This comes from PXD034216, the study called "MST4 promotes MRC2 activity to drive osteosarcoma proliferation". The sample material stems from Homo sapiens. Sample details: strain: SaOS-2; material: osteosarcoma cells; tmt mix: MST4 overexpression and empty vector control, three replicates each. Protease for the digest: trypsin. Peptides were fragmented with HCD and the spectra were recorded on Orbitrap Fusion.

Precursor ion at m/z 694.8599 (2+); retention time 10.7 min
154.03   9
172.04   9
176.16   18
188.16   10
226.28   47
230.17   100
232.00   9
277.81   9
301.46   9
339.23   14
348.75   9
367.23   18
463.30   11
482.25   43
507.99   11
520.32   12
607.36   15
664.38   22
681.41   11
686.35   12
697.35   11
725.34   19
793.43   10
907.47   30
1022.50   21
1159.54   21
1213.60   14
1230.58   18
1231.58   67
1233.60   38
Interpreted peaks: y2 (463.30) | y3 (520.32) | y4 (607.36) | y5 (664.38) | y6 (793.43) | y7 (907.47) | y8 (1022.50) | b1 (367.23) | b2 (482.25) | b4 (725.34) | a1 (339.23) | a4 (697.35) | precursor-17^2 (686.35) | tag ion (230.17)
Suggested sequence: [TMT6plex]-HDNEGSGSK[TMT6plex] (confidence 99%)
Formula: C51[13C]8H95N15[15N]2O21; Monoisotopic mass: 1387.7098 Da; Mass error: -3.2 ppm; Bond coverage: 7 of 8; Source protein: X-ray repair cross-complementing protein 6 (XRCC6, P12956); Position in protein: 545-553; Observed mass: 1387.705 Da; Residues the ladder does not order: S8-K9